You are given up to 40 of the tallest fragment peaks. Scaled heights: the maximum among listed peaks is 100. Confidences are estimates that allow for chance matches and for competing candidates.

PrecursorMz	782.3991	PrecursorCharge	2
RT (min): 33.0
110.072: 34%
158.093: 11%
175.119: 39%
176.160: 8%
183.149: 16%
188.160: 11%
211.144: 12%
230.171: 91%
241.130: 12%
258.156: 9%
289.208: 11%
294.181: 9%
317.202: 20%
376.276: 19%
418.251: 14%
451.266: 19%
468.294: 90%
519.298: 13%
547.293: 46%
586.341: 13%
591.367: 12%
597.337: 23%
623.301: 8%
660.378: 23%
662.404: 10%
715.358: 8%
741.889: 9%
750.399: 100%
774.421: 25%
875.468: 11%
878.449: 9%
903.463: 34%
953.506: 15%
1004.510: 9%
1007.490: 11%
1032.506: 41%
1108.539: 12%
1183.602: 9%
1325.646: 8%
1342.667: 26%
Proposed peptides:
* [+229.1629]-STELNEEPLM[+15.9949]R, very strong
PTMs: a TMT 6/10/11-plex tag on the N-terminus and oxidation on M10 | Chemical formula: C62[13C]4H111N16[15N]O24S | Precursor mass error: +1.5 ppm | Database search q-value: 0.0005 | Protein match: Collagen alpha-3(VI) chain (Col6a3, E9PWQ3) | Species: Mus musculus | Measured neutral mass: 1562.784 Da
Fragment assignments: y1 at 175.119 | b1 at 317.202 | b2 at 418.251 | b3 at 547.293 | b4 at 660.378 | b5 at 774.421 | b6 at 903.463 | b7 at 1032.506 | y1-NH3 at 158.093 | y2-CH4SO at 258.156 | y4-CH4SO at 468.294 | y5-CH4SO at 597.337 | y8-CH4SO at 953.506 | y10-CH4SO at 1183.602 | a1 at 289.208 | a3 at 519.298 | a6 at 875.468 | a7 at 1004.510 | precursor-CH4SO++ at 750.399 | cleaved tag at 230.171

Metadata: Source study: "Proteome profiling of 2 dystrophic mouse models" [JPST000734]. The origin of the sample is Mus musculus. Sample details: strain: C57BL/6 background; material: tibialis anterior muscle; health: mixed: healthy and Duchenne muscular dystrophy models; time: 16 weeks of age; multiplexed genotypes: wild type, mdx, mdx52 (3 mice each); fraction: IEF fraction 34. The protein sample was treated with trypsin for digestion. The fragmentation method was HCD, and the measurements were made on Q Exactive.